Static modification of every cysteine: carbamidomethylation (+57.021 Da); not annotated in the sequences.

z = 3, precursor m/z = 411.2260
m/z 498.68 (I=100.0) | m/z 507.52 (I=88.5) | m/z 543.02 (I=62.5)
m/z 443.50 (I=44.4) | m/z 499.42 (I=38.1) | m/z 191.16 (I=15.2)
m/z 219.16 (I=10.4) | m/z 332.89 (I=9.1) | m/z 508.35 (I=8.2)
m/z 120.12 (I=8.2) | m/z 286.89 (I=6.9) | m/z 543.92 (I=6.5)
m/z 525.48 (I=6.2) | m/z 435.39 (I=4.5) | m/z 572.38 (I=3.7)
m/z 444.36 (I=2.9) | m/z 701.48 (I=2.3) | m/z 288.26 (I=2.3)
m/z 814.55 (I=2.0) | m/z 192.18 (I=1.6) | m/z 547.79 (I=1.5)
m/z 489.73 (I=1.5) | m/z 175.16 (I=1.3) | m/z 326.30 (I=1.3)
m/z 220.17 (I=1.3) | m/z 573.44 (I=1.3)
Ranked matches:
* FAQALEHFLR (high)
Mods: none
Formula: C58H86N16O14
Error: +4.2 ppm
Share of listed intensity explained: 61%
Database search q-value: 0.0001
Protein's organism: Bdellovibrio bacteriovorus
Order not fixed by the main ion series: none
Ions assigned: 120.12: imm(F), 175.16: y1, 191.16: a2, 219.16: b2, 286.89: y4++, 288.26: y2, 332.89: y8-H2O+++ or y8-NH3+++, 435.39: y3, 443.50: y7++, 507.52: y8++, 543.02: y9++, 572.38: y4, 573.44: y4 isotope, 701.48: y5, 814.55: y6

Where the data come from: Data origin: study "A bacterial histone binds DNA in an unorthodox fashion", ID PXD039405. Digest: trypsin. MS2 fragmentation method: CID. Fragment tolerance: 0.5 m/z.